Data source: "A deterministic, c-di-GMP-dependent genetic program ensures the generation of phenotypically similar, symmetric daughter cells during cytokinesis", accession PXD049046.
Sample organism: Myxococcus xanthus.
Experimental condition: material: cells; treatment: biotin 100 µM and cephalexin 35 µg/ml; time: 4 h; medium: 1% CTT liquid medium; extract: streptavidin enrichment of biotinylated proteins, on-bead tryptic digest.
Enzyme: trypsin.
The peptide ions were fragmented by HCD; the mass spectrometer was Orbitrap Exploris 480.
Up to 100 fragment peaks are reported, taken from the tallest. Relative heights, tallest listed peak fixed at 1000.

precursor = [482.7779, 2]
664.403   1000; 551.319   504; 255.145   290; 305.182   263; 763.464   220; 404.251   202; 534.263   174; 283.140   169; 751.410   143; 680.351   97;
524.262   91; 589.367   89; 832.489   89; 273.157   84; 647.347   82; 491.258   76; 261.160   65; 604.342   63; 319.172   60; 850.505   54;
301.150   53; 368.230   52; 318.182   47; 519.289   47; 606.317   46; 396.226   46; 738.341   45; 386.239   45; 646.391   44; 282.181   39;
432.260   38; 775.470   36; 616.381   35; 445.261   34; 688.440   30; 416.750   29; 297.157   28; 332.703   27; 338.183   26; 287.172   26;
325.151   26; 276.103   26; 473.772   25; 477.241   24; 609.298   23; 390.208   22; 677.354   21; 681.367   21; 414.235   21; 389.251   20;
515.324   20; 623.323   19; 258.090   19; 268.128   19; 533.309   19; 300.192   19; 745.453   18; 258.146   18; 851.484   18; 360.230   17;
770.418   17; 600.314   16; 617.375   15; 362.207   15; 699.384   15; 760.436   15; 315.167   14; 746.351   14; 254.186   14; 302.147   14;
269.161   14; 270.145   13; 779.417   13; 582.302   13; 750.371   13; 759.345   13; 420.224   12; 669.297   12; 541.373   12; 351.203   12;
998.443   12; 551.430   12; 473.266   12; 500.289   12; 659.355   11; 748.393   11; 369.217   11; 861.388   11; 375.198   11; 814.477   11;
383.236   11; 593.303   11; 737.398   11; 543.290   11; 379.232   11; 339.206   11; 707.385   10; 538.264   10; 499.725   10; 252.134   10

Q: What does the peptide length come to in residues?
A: The peptide is 10 residues long.

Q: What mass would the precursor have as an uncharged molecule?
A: 963.541 Da. Working: subtract the proton mass 1.00728 from the m/z, then multiply by 2.

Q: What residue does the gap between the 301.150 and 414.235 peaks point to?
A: Measured gap 113.085 versus residue mass 113.084: a match to leucine or isoleucine (L/I).

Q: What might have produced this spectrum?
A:
1. GGSVLFVGTK (very high)

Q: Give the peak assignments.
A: 305.18 = y3 | 404.25 = y4 | 551.32 = y5 | 664.40 = y6 | 332.70 = y6²⁺ | 850.51 = y8 | 301.15 = b4 | 414.24 = b5 | 287.17 = y3-H2O | 386.24 = y4-H2O | 533.31 = y5-H2O | 646.39 = y6-H2O | 832.49 = y8-H2O | 416.75 = y8-H2O²⁺ | 445.26 = y9-H2O²⁺ | 283.14 = b4-H2O | 396.23 = b5-H2O | 543.29 = b6-H2O | 699.38 = b8-H2O | 273.16 = a4 | 473.77 = parent-H2O²⁺ | 258.15 = int VGT | 261.16 = int LF | 282.18 = int SVL-H2O | 300.19 = int SVL | 360.23 = int VLF
Looks chimeric with: LTHFTVAASSLSGR, 3+, precursor 482.93. Ions: 319.17 = y3 | 432.26 = y4 | 519.29 = y5 | 600.31 = b5 | 606.32 = y6 | 677.35 = y7 | 748.39 = y8 | 770.42 = b7